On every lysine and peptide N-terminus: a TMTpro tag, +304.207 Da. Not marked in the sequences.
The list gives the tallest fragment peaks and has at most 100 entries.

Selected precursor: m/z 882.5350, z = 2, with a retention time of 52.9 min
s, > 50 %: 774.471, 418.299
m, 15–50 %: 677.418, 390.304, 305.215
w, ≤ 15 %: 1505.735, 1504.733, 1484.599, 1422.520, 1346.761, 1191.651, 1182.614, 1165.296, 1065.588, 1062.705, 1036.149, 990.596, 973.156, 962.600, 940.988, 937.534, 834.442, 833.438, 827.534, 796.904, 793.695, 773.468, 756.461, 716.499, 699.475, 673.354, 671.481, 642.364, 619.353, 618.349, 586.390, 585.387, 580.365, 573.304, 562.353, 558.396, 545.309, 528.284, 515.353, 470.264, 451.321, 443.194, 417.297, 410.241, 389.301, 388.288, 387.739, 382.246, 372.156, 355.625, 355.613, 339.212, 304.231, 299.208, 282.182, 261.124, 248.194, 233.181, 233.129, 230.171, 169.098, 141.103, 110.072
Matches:
- IPALQYPPEK | confident
Modified residues: only the fixed ones
Calculated monoisotopic mass: 1763.0479 Da
Precursor error: +4.3 ppm
Backbone bonds with an ion: 9 of 9
Species: Mus musculus
Observed mass: 1763.055 Da
Order not fixed by the main ion series: none
Annotation: 451.321 is y_1 | 580.365 is y_2 | 677.418 is y_3 | 774.471 is y_4 | 937.534 is y_5 | 1065.588 is y_6 | 1346.761 is y_9 | 418.299 is b_1 | 515.353 is b_2 | 586.390 is b_3 | 699.475 is b_4 | 827.534 is b_5 | 990.596 is b_6 | 562.353 is y_2-H2O | 756.461 is y_4-H2O | 390.304 is a_1 | 558.396 is a_3 | 671.481 is a_4 | 962.600 is a_6 | 141.103 is int. PA-CO | 169.098 is int. PA | 233.129 is int. YP-CO | 261.124 is int. YP | 282.182 is int. PAL | 410.241 is int. PALQ | 573.304 is int. PALQY | 305.215 is intact tag

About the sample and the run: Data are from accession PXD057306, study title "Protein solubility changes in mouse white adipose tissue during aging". Sampled organism(s): Mus musculus. The sample: run type: fraction series; material: white adipose tissue; fraction: basic pH reverse phase fraction 40. Protein digestion was performed with trypsin. Setup: Q Exactive HF, HCD.